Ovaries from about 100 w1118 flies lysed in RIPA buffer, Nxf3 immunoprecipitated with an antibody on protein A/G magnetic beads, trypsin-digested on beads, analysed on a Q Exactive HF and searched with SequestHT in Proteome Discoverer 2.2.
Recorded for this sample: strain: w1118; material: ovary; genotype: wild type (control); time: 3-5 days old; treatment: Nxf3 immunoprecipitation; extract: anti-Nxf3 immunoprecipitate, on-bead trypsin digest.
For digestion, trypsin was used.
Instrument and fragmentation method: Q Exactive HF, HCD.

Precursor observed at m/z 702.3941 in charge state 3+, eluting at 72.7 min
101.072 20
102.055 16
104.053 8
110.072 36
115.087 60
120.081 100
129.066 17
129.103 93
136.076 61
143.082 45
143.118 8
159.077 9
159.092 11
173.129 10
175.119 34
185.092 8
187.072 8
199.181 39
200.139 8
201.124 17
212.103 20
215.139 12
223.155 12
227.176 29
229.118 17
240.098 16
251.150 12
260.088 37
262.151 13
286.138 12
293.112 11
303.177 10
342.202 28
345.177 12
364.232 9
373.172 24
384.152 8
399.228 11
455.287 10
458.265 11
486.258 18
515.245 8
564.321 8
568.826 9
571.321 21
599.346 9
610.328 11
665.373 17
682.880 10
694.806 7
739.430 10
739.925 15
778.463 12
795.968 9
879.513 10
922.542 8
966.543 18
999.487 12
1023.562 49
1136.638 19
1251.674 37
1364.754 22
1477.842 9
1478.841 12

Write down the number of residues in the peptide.
20 amino acid residues.

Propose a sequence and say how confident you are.
AASGDLIIIDLGSTLTNFKR (0.99)

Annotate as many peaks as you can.
175.12 [y1], 564.32 [y4], 665.37 [y5], 778.46 [y6], 879.51 [y7], 966.54 [y8], 1023.56 [y9], 1136.64 [y10], 568.83 [y10^2], 1251.67 [y11], 1364.75 [y12], 682.88 [y12^2], 1477.84 [y13], 739.43 [y13^2], 795.97 [y14^2], 143.08 [b2], 515.25 [b6], 212.10 [b3-18], 384.15 [b5-18], 610.33 [b7-18], 115.09 [a2], 159.08 [internal AS], 199.18 [internal LI-28], 201.12 [internal DL-28], 215.14 [internal TL], 227.18 [internal LI], 229.12 [internal DL], 260.09 [internal SGD], 286.14 [internal GDL], 342.20 [internal DLI], 373.17 [internal SGDL], 455.29 [internal DLII], 120.08 [immonium F], 739.93 [y13^2+i], 1478.84 [y13+i]

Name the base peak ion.
m/z 120.081 is labelled immonium F, which refers to the immonium ion of phenylalanine.